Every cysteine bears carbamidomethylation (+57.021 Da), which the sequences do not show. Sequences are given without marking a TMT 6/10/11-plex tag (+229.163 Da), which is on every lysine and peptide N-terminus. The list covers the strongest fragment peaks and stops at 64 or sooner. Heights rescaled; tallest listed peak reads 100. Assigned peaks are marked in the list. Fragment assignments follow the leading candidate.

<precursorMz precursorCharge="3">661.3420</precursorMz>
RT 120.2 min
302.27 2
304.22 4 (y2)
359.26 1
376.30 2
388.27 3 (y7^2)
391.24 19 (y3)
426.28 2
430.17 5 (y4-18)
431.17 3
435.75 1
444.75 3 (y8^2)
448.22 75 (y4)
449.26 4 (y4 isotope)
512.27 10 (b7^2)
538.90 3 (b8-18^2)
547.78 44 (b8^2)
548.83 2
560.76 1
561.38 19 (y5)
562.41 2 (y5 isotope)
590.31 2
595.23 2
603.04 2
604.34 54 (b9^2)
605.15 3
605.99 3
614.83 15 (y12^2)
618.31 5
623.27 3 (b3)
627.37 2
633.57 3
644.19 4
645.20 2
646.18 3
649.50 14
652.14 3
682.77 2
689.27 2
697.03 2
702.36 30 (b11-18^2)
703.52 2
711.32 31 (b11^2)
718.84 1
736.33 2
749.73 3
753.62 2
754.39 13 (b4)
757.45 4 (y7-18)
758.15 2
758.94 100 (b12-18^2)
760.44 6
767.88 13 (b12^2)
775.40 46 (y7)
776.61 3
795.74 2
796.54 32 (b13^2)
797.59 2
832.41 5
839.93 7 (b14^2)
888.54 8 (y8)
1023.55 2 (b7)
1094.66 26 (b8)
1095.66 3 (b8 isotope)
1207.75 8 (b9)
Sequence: TYEMPDGAIITLGSER
Estimated confidence: 0.99
PTMs: only the fixed ones
Formula: C83[13C]4H141N20[15N]O29S
Calculated mass: 1981.0029 Da
Intensity explained: 85%
Source protein: Actin 2 (PAPYR_5869, A0ABQ8UGT6)
Residues: 326-341
Neutral mass: 1981.004 Da
Order not shown by the fragments: T1-E3, P5-G7, I10-T11, E15-R16

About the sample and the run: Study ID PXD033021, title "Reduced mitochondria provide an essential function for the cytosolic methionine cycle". Species of origin: Paratrimastix pyriformis. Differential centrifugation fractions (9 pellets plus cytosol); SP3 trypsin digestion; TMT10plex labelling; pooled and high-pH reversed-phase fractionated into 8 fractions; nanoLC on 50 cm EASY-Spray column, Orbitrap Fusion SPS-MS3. Conditions of this sample: material: cells; tmt channels: differential centrifugation subcellular fractions (LOPIT). The digestion used trypsin. Precursors were fragmented using CID; instrument: Orbitrap Fusion. MS2 resolution: low (0.5 m/z tolerance).